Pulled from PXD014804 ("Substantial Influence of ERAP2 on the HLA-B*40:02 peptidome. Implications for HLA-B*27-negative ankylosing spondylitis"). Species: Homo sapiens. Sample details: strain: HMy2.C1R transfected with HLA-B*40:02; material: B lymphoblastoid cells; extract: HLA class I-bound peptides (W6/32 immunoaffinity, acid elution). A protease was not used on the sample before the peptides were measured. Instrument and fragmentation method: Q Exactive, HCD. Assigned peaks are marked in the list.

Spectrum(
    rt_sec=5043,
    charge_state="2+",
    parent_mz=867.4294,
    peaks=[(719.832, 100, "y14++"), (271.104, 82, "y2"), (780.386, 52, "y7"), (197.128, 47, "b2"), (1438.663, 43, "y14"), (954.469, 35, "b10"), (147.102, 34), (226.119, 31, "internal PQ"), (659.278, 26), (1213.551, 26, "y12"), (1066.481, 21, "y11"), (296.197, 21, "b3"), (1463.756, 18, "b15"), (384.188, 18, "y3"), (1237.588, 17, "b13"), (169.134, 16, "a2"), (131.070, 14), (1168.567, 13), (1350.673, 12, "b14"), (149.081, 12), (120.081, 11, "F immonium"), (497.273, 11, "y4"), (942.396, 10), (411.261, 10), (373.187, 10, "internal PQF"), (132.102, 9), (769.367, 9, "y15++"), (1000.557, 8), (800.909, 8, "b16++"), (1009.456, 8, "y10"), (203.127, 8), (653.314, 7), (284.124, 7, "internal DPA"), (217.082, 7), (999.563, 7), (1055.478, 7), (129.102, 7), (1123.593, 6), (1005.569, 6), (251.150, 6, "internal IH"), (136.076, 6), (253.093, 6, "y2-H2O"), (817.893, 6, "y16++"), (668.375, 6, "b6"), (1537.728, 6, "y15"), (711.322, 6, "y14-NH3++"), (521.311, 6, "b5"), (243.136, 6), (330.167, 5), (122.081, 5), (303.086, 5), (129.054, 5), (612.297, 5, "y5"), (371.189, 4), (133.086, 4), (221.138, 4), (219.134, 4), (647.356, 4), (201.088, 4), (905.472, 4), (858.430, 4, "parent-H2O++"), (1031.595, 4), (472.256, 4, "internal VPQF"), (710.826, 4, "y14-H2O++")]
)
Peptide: VPVPQFGGGDPADIIHD (prob. 99%)
PTMs: none; Calculated mass: 1732.8420 Da; Precursor mass error: +1.3 ppm; Intensity explained: 72%; Cleavages seen: 12 of 16; Protein: Integral membrane protein 2C (ITM2C, Q9NQX7); Position in protein: 131-147; Taxon: Homo sapiens; Observed mass: 1732.844 Da; Order taken from the database: P4-Q5, G8-D10, P11-A12